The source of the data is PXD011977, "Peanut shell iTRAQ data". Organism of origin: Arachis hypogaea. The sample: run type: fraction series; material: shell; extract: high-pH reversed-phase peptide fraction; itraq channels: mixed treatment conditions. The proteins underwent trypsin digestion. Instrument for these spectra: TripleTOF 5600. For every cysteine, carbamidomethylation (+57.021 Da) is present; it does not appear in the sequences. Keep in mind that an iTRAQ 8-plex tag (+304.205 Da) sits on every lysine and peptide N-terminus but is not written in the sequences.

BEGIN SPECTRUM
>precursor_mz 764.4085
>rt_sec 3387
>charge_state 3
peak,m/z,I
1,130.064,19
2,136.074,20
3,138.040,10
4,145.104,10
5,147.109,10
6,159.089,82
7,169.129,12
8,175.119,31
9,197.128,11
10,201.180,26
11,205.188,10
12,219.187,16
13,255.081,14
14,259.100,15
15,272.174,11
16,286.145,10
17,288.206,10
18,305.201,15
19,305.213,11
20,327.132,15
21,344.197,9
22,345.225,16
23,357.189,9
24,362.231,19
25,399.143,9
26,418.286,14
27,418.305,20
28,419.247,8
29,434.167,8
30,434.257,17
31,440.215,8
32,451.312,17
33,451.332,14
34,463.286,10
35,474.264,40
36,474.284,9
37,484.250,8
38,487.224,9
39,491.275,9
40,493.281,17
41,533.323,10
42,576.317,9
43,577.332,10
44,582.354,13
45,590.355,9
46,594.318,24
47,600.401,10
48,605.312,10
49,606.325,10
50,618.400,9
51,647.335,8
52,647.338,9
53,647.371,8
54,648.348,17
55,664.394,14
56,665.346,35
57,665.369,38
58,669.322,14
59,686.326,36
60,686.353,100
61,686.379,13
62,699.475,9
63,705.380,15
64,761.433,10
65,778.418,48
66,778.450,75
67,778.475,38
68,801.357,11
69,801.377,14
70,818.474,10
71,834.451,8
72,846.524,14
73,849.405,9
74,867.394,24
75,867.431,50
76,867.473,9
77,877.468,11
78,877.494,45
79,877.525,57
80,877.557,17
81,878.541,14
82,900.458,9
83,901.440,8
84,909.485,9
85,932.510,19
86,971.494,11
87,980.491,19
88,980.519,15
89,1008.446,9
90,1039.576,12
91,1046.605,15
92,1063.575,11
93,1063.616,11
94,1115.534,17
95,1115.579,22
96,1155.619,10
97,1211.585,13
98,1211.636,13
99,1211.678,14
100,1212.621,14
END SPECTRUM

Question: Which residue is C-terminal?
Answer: Arginine (R).

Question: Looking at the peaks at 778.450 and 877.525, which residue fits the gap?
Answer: The observed gap, 99.075, agrees with the residue mass of valine (V), 99.068.

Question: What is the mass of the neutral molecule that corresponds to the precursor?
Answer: Neutral mass: 2290.204 Da; formula: (m/z − 1.00728) × 3.

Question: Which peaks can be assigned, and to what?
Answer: [(159.089, "Imm-W"), (175.119, "y(1)"), (286.145, "y(5)-H2O(2+)"), (288.206, "y(2)"), (305.213, "whole tag"), (345.225, "y(3)"), (362.231, "b(1)"), (474.264, "y(4)"), (493.281, "b(2)"), (576.317, "b(3)-H2O"), (594.318, "b(3)"), (647.338, "b(4)-H2O"), (665.369, "b(4)"), (669.322, "y(6)-NH3"), (686.353, "y(6)"), (778.450, "b(5)"), (801.377, "y(7)"), (877.525, "b(6)"), (900.458, "y(8)"), (971.494, "y(9)"), (1063.575, "b(7)"), (1115.534, "y(11)"), (1211.585, "y(12)-NH3")]

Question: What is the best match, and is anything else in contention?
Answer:
1. GMTALVWLGSAVDPDEGIR [secure]

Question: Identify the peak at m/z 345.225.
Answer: The peak at m/z 345.225 comes from y(3), that is, the last 3 residues (GIR), charge 1+.

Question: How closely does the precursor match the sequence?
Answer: A theoretical m/z of 764.4051 puts the error at +4.5 ppm.

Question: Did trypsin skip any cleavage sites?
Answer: Missed sites: 0.